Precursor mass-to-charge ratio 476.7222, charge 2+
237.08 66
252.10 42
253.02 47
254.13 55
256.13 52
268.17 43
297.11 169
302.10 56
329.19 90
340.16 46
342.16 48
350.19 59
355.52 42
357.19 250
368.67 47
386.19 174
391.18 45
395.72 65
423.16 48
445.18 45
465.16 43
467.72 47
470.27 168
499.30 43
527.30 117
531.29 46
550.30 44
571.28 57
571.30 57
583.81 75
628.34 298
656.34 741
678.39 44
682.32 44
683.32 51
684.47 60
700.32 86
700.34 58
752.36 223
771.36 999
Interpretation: AERIGEDY
Estimated confidence: 99%
Molecular formula: C40H61N11O16 | Error: +0.1 ppm | Matched intensity: 71% | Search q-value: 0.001 | Source protein: Glycogen phosphorylase, muscle form (Pygm, Q9WUB3) | Position in protein: 505-512
Fragment annotation: 297.11 -> y2, 302.10 -> internal GED, 329.19 -> a3, 340.16 -> b3-NH3, 357.19 -> b3, 386.19 -> b7++, 465.16 -> y4-H2O, 467.72 -> prec-H2O++, 470.27 -> b4, 527.30 -> b5, 628.34 -> a6, 656.34 -> b6, 752.36 -> y6, 771.36 -> b7

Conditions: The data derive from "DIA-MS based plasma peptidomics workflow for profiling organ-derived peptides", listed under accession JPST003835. Organism: Mus musculus. Experimental condition: material: muscle; extract: endogenous peptide extract. The peptides under study were measured in the absence of a protease digestion step. Spectra from timsTOF HT.